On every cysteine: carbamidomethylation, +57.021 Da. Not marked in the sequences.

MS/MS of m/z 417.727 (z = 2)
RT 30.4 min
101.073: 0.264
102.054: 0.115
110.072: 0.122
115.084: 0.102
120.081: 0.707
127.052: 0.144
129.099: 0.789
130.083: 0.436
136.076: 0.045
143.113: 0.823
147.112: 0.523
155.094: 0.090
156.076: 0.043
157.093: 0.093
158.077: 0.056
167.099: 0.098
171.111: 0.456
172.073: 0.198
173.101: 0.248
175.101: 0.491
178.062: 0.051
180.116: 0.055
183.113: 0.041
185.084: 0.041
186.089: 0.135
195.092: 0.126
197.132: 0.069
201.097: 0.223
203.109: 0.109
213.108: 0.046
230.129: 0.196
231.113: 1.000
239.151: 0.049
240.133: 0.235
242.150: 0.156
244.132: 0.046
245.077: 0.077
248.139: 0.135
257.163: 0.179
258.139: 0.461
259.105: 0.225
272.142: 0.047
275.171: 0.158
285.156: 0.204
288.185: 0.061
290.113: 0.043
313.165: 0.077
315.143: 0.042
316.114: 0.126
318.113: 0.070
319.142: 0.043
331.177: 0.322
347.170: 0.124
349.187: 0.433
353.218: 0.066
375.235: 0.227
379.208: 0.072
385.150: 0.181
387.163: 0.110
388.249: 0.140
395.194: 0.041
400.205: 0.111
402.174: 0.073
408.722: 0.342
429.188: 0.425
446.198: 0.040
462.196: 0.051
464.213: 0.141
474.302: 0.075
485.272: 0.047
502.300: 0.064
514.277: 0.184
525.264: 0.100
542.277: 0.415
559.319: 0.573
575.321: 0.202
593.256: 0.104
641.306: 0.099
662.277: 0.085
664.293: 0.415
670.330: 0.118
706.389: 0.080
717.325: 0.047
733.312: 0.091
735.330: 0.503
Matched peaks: 147.11 y_1 | 275.17 y_2 | 388.25 y_3 | 502.30 y_4 | 559.32 y_5 | 706.39 y_6 | 485.27 y_4-NH3 | 259.11 b_2-NH3 | 315.14 b_3-H2O | 429.19 b_4-H2O | 542.28 b_5-H2O | 670.33 b_6-H2O | 248.14 a_2 | 408.72 parent-H2O^2 | 285.16 internal GNL | 319.14 internal FGN | 120.08 immonium F
Leading candidate: QFGNLQK
Confidence in the match: confident
Theoretical neutral mass: 833.4396 Da
Explained intensity: 26%
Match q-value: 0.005
Measured neutral mass: 833.439 Da
Peptide ends: one end was not made by the enzyme

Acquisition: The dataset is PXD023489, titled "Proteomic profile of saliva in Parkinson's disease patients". Organism of origin: Homo sapiens. The sample: material: saliva. Digestion: trypsin. Instrument = Q Exactive.